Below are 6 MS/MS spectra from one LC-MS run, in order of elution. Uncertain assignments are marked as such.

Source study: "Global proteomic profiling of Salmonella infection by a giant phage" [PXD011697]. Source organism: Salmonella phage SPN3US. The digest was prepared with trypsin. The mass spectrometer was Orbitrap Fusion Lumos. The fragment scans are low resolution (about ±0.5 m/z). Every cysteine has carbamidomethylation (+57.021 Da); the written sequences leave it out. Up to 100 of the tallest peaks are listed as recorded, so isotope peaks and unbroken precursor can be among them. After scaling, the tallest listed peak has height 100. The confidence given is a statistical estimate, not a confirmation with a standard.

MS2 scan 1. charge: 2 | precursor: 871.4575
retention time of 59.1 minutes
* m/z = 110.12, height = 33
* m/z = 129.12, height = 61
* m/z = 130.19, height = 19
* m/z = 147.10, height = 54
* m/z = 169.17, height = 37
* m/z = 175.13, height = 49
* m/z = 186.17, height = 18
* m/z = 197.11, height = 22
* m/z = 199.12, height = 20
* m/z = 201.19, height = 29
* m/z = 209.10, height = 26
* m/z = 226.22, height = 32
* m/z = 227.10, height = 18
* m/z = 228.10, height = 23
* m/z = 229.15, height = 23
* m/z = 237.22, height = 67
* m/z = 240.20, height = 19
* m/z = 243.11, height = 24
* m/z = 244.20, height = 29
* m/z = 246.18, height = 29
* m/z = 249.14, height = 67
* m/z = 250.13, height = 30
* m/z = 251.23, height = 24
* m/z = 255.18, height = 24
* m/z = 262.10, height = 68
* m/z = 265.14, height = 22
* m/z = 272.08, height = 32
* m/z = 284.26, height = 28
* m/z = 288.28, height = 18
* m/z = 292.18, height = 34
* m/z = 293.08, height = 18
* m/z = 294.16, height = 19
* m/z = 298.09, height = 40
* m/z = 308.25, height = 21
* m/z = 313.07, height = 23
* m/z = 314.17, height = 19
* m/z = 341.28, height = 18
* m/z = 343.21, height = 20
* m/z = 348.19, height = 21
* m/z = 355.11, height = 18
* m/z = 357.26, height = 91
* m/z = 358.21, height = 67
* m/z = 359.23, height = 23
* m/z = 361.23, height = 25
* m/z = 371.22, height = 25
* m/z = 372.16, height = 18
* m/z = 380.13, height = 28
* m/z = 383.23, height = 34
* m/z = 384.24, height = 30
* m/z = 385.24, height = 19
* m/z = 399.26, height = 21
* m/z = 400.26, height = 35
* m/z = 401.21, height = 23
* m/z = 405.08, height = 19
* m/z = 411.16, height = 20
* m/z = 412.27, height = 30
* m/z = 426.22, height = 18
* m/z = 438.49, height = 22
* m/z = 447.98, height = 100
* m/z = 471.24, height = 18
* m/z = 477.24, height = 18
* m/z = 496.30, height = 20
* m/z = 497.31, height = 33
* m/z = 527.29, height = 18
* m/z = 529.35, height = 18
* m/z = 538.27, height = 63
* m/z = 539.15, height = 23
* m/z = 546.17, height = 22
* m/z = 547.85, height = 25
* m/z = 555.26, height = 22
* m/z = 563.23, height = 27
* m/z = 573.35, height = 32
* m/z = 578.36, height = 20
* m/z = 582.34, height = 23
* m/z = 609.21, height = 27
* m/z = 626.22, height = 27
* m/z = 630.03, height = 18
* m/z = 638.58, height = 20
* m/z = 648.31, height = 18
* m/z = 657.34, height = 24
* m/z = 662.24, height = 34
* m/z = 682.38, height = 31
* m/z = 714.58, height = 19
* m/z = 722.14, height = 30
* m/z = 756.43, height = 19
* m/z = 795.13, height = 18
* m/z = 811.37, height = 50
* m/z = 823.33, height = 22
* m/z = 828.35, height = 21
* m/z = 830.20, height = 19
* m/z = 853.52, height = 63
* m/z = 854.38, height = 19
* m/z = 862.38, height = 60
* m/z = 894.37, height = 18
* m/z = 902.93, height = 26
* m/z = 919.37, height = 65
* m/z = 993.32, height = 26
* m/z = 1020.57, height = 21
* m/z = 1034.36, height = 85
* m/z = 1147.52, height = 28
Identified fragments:
| m/z | ion |
|---|---|
| 147.10 | y_1+ |
| 262.10 | y_2+ |
| 361.23 | y_3+ |
| 648.31 | y_6+ |
| 919.37 | y_9+ |
| 1020.57 | y_10+ |
| 199.12 | b_1+ |
| 538.27 | b_4+ |
| 609.21 | b_5+ |
| 722.14 | b_6+ |
| 823.33 | b_7+ |
| 894.37 | b_8+ |
| 993.32 | b_9+ |
| 497.31 | b_9++ |
| 129.12 | y_1-H2O+ |
| 343.21 | y_3-H2O+ |
| 405.08 | b_3-H2O+ |
| 447.98 | y_4+ or b_8++ |
| 862.38 | precursor-H2O++ |
| 110.12 | Imm-H |
| 539.15 | b_4+ iso1 |
Shortlist:
- (ac)-RSHDALTAVTSLSVDK, 0.65
- another sequence or form, 0.35
Precursor neutral mass: 1740.900 Da

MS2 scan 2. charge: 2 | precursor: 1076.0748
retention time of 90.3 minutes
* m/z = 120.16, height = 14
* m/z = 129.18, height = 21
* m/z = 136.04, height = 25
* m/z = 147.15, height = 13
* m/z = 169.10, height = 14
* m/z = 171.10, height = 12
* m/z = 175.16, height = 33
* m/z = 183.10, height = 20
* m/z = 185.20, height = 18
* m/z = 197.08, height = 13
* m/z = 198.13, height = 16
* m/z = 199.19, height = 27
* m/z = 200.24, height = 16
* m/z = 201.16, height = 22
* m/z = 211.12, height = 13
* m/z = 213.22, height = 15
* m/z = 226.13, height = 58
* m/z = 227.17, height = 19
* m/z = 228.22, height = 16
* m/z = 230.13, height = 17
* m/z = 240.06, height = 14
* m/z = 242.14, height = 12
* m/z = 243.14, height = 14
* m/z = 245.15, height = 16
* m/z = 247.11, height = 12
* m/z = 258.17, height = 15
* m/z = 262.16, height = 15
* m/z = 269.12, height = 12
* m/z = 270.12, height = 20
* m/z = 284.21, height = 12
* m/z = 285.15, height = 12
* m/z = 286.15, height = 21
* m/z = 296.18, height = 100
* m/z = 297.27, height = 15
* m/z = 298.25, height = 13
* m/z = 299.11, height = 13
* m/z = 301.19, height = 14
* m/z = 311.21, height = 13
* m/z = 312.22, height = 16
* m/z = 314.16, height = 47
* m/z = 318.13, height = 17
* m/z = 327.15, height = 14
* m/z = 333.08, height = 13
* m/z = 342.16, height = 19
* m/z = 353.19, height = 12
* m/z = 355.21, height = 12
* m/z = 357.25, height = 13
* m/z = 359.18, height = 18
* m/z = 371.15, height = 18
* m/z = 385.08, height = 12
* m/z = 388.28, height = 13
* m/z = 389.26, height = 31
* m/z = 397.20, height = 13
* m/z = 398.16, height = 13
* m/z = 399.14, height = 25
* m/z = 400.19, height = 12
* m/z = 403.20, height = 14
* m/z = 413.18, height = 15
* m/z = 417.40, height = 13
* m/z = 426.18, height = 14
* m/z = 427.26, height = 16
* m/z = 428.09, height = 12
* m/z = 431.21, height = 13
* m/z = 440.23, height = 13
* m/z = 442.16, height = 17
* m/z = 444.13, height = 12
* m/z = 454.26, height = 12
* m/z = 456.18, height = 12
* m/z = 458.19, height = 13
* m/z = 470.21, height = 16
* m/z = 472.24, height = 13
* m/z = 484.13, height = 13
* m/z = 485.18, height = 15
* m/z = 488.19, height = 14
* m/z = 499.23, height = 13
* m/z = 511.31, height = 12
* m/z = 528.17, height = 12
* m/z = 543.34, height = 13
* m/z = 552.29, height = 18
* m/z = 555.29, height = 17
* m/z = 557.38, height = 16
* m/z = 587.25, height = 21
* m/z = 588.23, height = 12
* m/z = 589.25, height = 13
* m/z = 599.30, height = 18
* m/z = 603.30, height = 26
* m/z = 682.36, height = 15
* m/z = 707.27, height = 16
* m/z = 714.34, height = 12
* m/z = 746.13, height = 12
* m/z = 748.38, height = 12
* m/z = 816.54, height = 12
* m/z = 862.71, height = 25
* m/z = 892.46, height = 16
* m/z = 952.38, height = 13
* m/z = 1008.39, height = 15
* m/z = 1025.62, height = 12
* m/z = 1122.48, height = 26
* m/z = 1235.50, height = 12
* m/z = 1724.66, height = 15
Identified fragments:
| m/z | ion |
|---|---|
| 175.16 | y_1+ |
| 707.27 | y_5+ |
| 1008.39 | y_8+ |
| 1122.48 | y_9+ |
| 1235.50 | y_10+ |
| 1724.66 | y_14+ |
| 201.16 | b_2+ |
| 314.16 | b_3+ |
| 427.26 | b_4+ |
| 603.30 | y_4-NH3+ |
| 183.10 | b_2-H2O+ |
| 296.18 | b_3-H2O+ |
| 286.15 | a_3+ |
| 136.04 | Imm-Y |
Shortlist:
- LSIIPQYTLNSTLSW(diox)QVR, 0.35
- another sequence or form, 0.65
Precursor neutral mass: 2150.135 Da

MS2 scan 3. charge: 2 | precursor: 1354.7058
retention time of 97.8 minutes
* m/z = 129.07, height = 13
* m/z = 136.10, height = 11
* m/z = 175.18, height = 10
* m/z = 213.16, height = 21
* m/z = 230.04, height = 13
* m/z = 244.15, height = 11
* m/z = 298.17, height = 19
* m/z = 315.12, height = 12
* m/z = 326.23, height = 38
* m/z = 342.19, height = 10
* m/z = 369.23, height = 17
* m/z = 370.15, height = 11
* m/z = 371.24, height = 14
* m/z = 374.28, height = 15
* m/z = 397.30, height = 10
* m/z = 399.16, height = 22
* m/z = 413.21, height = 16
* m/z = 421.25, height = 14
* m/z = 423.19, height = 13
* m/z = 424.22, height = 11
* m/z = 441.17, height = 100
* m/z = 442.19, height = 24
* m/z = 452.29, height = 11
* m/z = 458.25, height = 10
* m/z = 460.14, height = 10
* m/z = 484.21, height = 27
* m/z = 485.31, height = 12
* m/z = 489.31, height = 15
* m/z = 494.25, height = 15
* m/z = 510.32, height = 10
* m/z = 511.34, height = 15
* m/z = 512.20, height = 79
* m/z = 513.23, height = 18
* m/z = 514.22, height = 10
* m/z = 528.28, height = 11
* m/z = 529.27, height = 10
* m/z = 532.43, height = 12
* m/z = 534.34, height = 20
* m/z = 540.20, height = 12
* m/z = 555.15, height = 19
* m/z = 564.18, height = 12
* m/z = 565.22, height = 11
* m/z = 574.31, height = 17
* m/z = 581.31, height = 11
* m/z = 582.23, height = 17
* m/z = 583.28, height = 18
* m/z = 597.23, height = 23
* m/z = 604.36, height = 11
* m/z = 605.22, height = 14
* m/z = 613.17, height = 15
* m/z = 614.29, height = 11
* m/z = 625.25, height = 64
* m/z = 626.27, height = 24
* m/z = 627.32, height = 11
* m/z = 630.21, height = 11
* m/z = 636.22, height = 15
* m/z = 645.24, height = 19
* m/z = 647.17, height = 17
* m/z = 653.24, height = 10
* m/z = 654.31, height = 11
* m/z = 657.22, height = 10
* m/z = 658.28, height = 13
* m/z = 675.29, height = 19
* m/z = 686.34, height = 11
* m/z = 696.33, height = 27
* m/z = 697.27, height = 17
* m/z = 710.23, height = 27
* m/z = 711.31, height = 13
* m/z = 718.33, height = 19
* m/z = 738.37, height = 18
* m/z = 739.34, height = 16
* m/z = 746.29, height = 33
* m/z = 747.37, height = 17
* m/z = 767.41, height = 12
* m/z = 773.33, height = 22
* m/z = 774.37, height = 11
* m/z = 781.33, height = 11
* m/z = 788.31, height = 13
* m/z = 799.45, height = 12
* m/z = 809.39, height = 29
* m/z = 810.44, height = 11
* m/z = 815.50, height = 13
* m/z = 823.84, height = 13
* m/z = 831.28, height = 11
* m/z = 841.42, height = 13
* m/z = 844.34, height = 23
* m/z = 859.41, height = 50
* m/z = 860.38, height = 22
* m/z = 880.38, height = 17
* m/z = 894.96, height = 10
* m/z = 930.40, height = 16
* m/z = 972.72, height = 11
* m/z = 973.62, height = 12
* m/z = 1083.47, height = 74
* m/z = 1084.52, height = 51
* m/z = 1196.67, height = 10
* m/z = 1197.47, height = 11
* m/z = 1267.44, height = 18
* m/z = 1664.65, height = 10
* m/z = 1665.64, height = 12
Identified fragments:
| m/z | ion |
|---|---|
| 374.28 | y_3+ |
| 574.31 | y_5+ |
| 645.24 | y_6+ |
| 773.33 | y_7+ |
| 844.34 | y_8+ |
| 1083.47 | y_11+ |
| 1196.67 | y_12+ |
| 1664.65 | y_17+ |
| 675.29 | b_6+ |
| 746.29 | b_7+ |
| 859.41 | b_8+ |
| 129.07 | y_1-H2O+ |
| 625.25 | y_13-H2O++ |
| 657.22 | b_6-H2O+ |
| 841.42 | b_8-H2O+ |
| 647.17 | a_6+ |
| 831.28 | a_8+ |
| 136.10 | Imm-Y |
| 747.37 | b_7+ iso1 |
| 774.37 | y_7+ iso1 |
| 860.38 | b_8+ iso1 |
| 1084.52 | y_11+ iso1 |
| 1665.64 | y_17+ iso1 |
Shortlist:
- AYPDLDAIIAPDANALPAAAQAAENLK isolated at M+1, 0.98
Cleavages seen: 11 of 26
Precursor neutral mass: 2707.397 Da (M+1 peak)

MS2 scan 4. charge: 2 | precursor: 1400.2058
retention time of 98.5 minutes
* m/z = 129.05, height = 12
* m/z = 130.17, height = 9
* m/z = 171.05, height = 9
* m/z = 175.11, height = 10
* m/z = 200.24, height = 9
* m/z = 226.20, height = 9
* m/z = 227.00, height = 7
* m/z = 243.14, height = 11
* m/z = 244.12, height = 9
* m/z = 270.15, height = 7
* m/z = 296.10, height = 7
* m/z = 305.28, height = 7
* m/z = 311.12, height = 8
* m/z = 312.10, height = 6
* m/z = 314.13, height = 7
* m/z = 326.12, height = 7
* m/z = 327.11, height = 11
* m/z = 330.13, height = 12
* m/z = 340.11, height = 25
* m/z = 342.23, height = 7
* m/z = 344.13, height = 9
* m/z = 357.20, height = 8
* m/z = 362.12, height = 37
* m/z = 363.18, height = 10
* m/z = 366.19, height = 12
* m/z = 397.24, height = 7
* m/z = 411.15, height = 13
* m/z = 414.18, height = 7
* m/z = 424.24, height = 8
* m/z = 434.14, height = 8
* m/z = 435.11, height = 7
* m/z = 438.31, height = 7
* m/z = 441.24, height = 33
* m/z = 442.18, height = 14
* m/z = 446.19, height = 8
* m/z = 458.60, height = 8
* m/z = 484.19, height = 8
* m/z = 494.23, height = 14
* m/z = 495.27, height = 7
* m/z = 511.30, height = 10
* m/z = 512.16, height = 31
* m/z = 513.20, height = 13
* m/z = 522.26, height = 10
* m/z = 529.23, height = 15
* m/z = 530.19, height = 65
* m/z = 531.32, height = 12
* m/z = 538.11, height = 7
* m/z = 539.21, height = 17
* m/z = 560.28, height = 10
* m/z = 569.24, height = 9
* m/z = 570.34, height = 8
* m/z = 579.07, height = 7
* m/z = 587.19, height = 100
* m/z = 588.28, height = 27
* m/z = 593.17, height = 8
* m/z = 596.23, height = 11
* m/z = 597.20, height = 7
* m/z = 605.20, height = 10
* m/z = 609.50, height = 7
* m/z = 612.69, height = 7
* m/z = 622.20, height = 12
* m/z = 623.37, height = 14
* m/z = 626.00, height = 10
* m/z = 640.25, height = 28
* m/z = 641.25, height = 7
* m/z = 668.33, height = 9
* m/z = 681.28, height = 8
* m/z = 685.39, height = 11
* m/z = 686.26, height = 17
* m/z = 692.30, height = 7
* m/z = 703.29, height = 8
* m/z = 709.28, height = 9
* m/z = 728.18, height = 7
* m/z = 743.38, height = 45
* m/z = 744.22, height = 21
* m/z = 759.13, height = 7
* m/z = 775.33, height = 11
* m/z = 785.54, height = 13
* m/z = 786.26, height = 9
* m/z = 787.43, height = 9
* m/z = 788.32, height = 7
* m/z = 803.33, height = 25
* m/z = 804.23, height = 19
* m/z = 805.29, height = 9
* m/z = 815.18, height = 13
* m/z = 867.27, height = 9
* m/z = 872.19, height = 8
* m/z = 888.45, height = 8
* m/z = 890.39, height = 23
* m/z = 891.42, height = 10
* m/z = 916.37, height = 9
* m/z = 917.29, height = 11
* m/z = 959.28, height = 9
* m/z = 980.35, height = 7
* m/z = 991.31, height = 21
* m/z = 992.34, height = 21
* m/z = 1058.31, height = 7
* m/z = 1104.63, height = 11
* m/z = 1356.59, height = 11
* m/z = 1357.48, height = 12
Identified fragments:
| m/z | ion |
|---|---|
| 305.28 | y_3+ |
| 362.12 | y_4+ |
| 530.19 | y_6+ |
| 587.19 | y_7+ |
| 686.26 | y_8+ |
| 743.38 | y_9+ |
| 890.39 | y_10+ |
| 991.31 | y_11+ |
| 1104.63 | y_12+ |
| 1356.59 | y_14+ |
| 441.24 | b_4+ |
| 512.16 | b_5+ |
| 640.25 | b_6+ |
| 803.33 | b_7+ |
| 916.37 | b_8+ |
| 129.05 | y_1-H2O+ |
| 344.13 | y_4-H2O+ |
| 569.24 | y_7-H2O+ |
| 668.33 | y_8-H2O+ |
| 296.10 | b_3-NH3+ |
| 424.24 | b_4-NH3+ |
| 494.23 | b_5-H2O+ |
| 622.20 | b_6-H2O+ |
| 786.26 | b_7-NH3+ |
| 171.05 | a_2+ |
| 484.19 | a_5+ |
| 775.33 | a_7+ |
| 888.45 | a_8+ |
| 363.18 | y_4+ iso1 |
| 531.32 | y_6+ iso1 |
| 588.28 | y_7+ iso1 |
| 641.25 | b_6+ iso1 |
| 744.22 | y_9+ iso1 |
| 891.42 | y_10+ iso1 |
| 1357.48 | y_14+ iso1 |
Shortlist:
- TPNQAQYIANILDHDITFGVGPAGTGK isolated at M+1, 0.60
- TPN(deam)QAQYIANILDHDITFGVGPAGTGK, 0.15
- TPNQAQYIAN(deam)ILDHDITFGVGPAGTGK, 0.10
- another sequence or form, 0.15
Precursor neutral mass: 2798.397 Da (M+1 peak)

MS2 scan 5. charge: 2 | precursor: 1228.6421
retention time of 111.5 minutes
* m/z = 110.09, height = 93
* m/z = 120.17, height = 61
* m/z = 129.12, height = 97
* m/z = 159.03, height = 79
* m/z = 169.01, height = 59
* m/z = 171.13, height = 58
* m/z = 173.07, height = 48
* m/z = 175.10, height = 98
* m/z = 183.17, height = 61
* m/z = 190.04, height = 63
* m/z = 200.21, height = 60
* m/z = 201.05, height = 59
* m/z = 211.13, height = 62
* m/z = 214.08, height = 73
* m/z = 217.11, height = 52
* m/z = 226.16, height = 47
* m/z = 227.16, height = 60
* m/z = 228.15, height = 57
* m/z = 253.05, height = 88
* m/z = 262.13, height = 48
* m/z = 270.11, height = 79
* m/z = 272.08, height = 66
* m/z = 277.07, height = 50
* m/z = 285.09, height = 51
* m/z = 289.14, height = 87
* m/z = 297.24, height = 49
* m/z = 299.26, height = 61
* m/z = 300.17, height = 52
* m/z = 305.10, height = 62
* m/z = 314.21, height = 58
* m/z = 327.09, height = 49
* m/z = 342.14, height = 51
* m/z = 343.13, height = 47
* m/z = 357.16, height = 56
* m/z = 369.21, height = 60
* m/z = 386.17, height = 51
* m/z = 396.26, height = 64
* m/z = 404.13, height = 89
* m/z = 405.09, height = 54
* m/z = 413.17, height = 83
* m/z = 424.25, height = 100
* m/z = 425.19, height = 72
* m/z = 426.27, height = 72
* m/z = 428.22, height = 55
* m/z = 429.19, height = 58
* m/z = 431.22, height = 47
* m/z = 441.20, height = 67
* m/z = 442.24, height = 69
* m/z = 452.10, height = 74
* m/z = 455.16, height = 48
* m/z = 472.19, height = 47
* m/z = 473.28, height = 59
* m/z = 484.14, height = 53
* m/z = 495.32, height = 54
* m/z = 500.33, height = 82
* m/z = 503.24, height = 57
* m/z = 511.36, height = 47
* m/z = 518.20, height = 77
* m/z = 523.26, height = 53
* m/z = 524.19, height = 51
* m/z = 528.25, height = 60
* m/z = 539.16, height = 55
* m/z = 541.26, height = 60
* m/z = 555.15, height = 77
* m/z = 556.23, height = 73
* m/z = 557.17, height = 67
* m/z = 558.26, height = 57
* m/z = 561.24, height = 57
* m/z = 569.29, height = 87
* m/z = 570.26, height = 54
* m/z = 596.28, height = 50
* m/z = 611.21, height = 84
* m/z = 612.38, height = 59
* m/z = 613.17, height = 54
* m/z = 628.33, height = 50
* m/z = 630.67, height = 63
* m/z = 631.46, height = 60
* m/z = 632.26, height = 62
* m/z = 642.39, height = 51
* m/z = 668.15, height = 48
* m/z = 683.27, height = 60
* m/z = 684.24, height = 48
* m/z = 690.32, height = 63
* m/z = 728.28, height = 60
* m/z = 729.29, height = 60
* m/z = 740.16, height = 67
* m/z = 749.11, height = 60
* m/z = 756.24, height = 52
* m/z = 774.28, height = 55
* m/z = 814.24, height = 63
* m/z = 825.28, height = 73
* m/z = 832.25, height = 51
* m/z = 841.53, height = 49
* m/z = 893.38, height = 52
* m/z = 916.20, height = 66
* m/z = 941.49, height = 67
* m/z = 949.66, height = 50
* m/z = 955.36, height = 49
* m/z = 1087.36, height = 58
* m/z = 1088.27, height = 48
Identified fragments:
| m/z | ion |
|---|---|
| 190.04 | y_2+ |
| 289.14 | y_3+ |
| 941.49 | y_10+ |
| 314.21 | b_3+ |
| 500.33 | b_4+ |
| 173.07 | a_2+ |
| 159.03 | Imm-W |
Shortlist:
- LSLWMNNLDAPATSIVNGLGVVNG isolated at M+1, 0.60
- another sequence or form, 0.40
Precursor neutral mass: 2455.270 Da (M+1 peak)

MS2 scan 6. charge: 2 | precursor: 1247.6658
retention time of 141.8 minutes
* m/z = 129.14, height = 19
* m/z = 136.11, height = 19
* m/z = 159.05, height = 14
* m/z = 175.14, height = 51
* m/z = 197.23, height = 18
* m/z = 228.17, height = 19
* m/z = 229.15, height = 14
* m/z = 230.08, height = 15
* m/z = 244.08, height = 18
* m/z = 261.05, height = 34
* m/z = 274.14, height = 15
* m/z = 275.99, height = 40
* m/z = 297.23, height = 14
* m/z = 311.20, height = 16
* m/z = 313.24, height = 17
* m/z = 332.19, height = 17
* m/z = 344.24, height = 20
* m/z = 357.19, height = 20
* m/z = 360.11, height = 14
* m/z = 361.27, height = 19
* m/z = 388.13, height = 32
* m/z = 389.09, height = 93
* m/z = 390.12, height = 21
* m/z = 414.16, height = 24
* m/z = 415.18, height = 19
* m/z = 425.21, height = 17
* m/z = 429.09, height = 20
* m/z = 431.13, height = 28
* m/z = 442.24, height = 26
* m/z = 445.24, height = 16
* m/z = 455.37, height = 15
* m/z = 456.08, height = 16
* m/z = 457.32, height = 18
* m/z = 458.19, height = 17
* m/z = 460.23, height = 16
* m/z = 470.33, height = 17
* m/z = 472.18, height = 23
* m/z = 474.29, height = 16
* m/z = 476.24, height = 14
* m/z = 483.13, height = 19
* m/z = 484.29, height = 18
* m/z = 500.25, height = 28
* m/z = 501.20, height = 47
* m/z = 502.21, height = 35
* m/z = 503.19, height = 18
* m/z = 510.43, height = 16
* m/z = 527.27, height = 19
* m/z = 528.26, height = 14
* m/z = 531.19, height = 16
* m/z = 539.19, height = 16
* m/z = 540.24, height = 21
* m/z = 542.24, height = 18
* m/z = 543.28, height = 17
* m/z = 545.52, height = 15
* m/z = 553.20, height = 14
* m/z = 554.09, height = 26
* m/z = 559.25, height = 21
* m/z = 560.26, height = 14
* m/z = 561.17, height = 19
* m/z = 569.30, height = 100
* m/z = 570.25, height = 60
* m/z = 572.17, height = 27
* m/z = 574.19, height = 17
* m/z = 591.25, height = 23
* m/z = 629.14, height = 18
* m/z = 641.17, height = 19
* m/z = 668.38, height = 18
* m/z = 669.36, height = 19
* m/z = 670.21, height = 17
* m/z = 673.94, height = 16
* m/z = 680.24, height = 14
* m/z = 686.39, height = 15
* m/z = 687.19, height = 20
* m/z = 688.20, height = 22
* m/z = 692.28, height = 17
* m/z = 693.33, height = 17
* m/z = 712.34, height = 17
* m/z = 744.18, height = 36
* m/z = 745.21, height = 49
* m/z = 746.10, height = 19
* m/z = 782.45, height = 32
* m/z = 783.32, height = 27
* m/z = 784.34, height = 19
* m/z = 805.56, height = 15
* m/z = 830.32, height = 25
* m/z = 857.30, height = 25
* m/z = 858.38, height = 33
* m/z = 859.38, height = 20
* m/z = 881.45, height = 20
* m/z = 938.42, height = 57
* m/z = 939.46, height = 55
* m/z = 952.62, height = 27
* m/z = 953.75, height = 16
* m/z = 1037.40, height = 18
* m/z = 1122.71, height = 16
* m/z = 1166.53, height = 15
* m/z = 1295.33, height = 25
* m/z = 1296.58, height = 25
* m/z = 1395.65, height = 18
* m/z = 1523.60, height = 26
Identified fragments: nothing assigned
Shortlist: unidentified
Precursor neutral mass: 2493.317 Da